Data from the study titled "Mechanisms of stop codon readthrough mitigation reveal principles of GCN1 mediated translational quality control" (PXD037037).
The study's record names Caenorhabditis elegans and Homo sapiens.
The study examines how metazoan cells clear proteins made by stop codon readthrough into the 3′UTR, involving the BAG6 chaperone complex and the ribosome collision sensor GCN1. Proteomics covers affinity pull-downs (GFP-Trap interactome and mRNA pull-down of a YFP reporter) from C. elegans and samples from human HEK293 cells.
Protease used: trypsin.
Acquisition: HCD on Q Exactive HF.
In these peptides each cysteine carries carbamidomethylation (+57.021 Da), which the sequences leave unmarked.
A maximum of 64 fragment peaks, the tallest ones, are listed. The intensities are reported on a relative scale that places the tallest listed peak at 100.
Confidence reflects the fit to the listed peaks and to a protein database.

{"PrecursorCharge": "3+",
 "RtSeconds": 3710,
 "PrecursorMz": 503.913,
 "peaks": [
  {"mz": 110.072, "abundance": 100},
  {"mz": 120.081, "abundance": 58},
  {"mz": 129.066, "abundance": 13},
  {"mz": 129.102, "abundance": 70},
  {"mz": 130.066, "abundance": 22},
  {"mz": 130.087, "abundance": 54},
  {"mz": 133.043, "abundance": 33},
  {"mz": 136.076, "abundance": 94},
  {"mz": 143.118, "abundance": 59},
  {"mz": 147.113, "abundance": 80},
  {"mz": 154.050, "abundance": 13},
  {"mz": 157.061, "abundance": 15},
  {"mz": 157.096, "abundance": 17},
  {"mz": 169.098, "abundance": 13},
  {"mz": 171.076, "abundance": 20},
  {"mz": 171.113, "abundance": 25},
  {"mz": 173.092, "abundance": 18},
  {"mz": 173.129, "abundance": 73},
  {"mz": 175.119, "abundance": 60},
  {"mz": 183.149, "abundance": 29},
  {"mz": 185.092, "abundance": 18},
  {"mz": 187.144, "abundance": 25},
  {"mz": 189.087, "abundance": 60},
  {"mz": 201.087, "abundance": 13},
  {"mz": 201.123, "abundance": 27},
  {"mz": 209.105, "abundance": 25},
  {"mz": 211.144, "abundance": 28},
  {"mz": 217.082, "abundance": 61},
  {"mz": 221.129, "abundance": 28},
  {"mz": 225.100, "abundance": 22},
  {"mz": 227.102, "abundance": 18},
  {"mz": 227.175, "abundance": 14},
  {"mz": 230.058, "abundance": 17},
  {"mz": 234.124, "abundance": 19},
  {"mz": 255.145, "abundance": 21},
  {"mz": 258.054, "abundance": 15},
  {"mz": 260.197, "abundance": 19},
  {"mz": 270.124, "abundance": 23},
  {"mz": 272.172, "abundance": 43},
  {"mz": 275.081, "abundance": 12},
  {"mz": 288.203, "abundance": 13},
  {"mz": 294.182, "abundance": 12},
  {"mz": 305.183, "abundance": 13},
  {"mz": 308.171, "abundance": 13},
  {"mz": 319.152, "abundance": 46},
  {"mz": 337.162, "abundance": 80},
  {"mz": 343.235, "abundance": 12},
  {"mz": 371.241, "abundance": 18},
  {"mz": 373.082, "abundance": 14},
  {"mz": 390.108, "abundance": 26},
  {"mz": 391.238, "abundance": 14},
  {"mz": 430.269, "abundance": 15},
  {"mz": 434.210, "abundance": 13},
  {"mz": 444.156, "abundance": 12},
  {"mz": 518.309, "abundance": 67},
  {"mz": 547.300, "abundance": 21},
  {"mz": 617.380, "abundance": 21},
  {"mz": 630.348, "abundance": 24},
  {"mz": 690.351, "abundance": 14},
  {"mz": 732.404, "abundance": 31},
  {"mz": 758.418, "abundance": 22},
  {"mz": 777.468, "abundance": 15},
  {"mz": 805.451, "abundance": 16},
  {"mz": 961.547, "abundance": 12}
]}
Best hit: HSYTVYEPEVSAK (90%)
Modified residues: none
Elemental formula: C68H100N16O23
Calculated mass: 1508.7147 Da
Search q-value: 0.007
Organism: Caenorhabditis elegans
Order not fixed by the main ion series: H1-S2, Y3-E7, P8-V10, S11-A12
Fragment matches: imm. H 110.07; y1-H2O 129.10; y1-NH3 130.09; imm. Y 136.08; y1 147.11; y2-NH3 201.12; b2 225.10; y3 305.18; y6 630.35
Probably co-isolated: HAQPLPSPLHSPVK/3 at m/z 503.29, with b2 209.11; b3 337.16; y3 343.24; y4 430.27; b5 547.30; y9 961.55